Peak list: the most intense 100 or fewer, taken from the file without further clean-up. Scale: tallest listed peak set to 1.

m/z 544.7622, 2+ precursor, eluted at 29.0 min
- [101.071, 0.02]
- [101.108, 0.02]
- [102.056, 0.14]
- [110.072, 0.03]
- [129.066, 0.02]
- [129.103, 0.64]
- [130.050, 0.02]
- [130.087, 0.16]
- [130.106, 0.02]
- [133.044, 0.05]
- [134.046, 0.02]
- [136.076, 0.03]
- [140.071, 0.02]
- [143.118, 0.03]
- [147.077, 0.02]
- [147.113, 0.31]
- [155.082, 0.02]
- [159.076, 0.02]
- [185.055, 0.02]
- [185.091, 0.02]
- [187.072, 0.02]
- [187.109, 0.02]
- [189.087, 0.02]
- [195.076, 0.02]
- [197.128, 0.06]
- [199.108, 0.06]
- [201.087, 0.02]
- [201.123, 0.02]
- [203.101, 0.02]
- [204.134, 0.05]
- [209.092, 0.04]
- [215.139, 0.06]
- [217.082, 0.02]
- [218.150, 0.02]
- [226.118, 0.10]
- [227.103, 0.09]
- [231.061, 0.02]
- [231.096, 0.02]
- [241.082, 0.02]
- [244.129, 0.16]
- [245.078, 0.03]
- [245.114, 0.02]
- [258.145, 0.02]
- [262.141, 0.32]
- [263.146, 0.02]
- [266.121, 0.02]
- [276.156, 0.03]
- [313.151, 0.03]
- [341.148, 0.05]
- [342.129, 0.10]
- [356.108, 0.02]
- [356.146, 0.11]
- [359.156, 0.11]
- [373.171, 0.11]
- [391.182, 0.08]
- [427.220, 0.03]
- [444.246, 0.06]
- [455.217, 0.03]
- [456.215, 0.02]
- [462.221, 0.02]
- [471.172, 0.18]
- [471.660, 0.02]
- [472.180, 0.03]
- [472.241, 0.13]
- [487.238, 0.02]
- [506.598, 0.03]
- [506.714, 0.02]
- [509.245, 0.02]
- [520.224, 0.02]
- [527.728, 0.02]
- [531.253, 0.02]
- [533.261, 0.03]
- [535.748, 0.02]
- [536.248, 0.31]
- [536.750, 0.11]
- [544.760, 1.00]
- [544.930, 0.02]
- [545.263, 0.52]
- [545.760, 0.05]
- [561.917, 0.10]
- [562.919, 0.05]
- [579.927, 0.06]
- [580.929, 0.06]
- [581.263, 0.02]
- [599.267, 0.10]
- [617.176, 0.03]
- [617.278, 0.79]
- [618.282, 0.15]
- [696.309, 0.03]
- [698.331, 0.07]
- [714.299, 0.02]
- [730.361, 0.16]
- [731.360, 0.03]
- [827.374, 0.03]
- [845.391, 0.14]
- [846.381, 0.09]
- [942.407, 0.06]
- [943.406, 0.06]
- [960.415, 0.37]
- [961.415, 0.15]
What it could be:
1. KDDIPEEDK | almost certain
Molecular formula: C45H73N11O20; Mass error: +6.0 ppm; Explained intensity: 81%; Residues whose order the peaks leave open: none
Labelled peaks: {"544.760": "prec(2+)", "617.278": "y5", "129.103": "y1-H2O", "545.263": "prec(2+) isotope", "960.415": "y8", "262.141": "y2", "536.248": "prec-NH3(2+)", "147.113": "y1", "471.172": "internal PEED", "730.361": "y6", "244.129": "b2", "130.087": "y1-NH3", "618.282": "y5 isotope", "961.415": "y8 isotope", "102.056": "imm E", "845.391": "y7", "472.241": "b4", "373.171": "y3-H2O", "356.146": "internal PEE", "536.750": "prec-NH3(2+) isotope", "359.156": "b3", "342.129": "b3-NH3", "599.267": "y5-H2O", "226.118": "b2-H2O", "227.103": "b2-NH3", "391.182": "y3", "698.331": "b6", "943.406": "b8 isotope", "444.246": "a4", "942.407": "b8", "545.760": "prec(2+) 2nd isotope", "341.148": "b3-H2O", "827.374": "b7", "245.078": "internal ED", "731.360": "y6 isotope", "455.217": "b4-NH3", "101.108": "a1", "535.748": "prec-H2O(2+)", "130.106": "y1-H2O isotope", "217.082": "internal ED-CO", "263.146": "y2 isotope", "245.114": "y2-NH3", "520.224": "y4", "231.061": "internal DD"}

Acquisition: Sample species: Homo sapiens. Recorded for this sample: material: colorectal tissue, microdissected cells (FFPE); clinical group: cancer. The proteins underwent trypsin digestion. Fragmentation mode: HCD.